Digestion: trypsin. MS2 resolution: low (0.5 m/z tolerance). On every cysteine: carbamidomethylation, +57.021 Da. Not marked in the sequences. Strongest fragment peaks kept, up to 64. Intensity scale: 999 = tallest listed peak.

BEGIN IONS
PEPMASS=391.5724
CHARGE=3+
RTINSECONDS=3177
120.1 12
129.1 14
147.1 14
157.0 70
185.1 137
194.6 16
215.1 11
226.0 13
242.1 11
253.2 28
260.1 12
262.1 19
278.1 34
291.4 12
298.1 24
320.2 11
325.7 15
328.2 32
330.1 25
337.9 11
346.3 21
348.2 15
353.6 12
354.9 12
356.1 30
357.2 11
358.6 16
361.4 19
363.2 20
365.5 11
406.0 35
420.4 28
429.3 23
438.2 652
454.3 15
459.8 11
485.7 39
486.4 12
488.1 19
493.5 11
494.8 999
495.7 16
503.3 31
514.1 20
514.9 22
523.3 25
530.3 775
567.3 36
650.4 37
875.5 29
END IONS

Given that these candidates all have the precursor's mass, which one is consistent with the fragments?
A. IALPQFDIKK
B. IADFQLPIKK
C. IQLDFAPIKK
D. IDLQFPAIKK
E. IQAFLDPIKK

A: IALPQFDIKK. Matched b and y ions per candidate: 13 for A, 7 for B, 7 for C, 5 for D and 8 for E.

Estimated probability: 0.99
Peak identities: a2 = 157.0, b2 = 185.1, b5-H2O++ = 253.2, b3 = 298.1, y7-H2O++ = 429.3, y7++ = 438.2, y8-H2O++ = 485.7, y8++ = 494.8, y4 = 503.3, b5 = 523.3, y9++ = 530.3, y5 = 650.4, y7 = 875.5